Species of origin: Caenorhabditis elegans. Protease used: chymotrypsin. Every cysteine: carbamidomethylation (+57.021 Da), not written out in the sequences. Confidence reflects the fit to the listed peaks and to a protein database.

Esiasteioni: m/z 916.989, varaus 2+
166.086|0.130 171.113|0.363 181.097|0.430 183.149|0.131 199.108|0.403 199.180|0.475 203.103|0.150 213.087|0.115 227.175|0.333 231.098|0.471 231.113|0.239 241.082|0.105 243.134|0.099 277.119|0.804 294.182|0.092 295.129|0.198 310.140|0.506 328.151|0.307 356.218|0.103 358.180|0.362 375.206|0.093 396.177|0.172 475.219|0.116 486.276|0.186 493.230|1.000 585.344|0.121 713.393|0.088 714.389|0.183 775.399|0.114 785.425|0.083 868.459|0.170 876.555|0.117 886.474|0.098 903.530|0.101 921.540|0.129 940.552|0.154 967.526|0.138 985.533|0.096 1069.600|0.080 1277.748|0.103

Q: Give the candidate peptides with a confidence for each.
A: LLEPIM(+15.99)KVEATVPTEF (prob. 0.99)

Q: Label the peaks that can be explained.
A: y1 at 166.086; y2 at 295.129; y3 at 396.177; y4 at 493.230; b2 at 227.175; b3 at 356.218; b6 at 713.393; b8 at 940.552; b9 at 1069.600; y2-H2O at 277.119; y4-H2O at 475.219; b8-CH4SO at 876.555; a2 at 199.180; internal PTE-H2O at 310.140; internal PTE at 328.151; internal PIM(+15.99) at 358.180; internal M(+15.99)KV at 375.206; internal PIM(+15.99)K at 486.276; internal PIM(+15.99)KV at 585.344; internal PIM(+15.99)KVE at 714.389

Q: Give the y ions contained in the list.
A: y1, y2, y3 and y4.

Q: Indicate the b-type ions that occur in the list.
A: b2, b3, b6, b8 and b9.

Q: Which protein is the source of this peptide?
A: Elongation factor G, mitochondrial (gfm-1, Q9XV52), residues 642 to 657.

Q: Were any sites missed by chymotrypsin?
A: 2 skipped, after L1 and L2.